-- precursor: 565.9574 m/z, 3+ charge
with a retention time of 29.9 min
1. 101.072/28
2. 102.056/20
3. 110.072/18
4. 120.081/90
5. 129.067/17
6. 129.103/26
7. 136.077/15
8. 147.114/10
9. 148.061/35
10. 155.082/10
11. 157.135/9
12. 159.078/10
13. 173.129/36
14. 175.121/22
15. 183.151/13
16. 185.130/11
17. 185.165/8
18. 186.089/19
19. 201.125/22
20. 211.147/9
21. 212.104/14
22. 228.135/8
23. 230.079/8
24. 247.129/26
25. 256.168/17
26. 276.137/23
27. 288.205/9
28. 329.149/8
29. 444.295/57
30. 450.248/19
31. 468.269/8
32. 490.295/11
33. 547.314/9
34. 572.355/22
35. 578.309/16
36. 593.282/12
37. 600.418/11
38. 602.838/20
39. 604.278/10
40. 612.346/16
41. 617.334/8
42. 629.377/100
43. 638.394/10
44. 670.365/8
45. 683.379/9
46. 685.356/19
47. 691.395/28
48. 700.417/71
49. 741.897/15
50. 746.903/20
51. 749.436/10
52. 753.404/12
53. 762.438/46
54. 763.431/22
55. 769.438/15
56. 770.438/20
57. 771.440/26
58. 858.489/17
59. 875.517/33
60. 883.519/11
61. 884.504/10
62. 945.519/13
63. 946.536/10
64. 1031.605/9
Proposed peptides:
#1 GAFQEAFSSAAGQGVLR 99%
Precursor error: +7.5 ppm
Explained intensity: 43%
Bonds covered: 11 of 16
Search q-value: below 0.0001
Source protein: Antifreeze-like/N-acetylneuraminic acid synthase C-terminal (DEACI_2064, A0A8S0WRA5)
Position in protein: 236-252
Species: Acididesulfobacillus acetoxydans
Observed mass: 1694.850 Da
Stretches of unproven order: G1-A2, Q4-A6, S9-A10, G14-V15
What each peak is: 629.377 = y6; 120.081 = imm(F); 700.417 = y7; 444.295 = y4; 101.072 = a2; 276.137 = b3; 175.121 = y1; 572.355 = y5; 102.056 = imm(E); 186.089 = int. GQ; 858.489 = y9; 129.067 = b2; 612.346 = y6-NH3; 945.519 = y10; 604.278 = b6; 159.078 = int. SA; 683.379 = y7-NH3; 288.205 = y2; 329.149 = int. QEA

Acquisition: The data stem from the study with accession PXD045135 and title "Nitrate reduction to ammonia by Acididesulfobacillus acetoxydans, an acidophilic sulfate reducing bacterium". Material from Acididesulfobacillus acetoxydans was analysed. Sample conditions: strain: DSM 29876; material: cells; medium: anoxic basal medium with glycerol and yeast extract; time: mid-exponential phase; treatment: nitrate as electron acceptor (20 mM nitrate). Proteins were digested with trypsin. Instrument and fragmentation method: Orbitrap Exploris 480, HCD.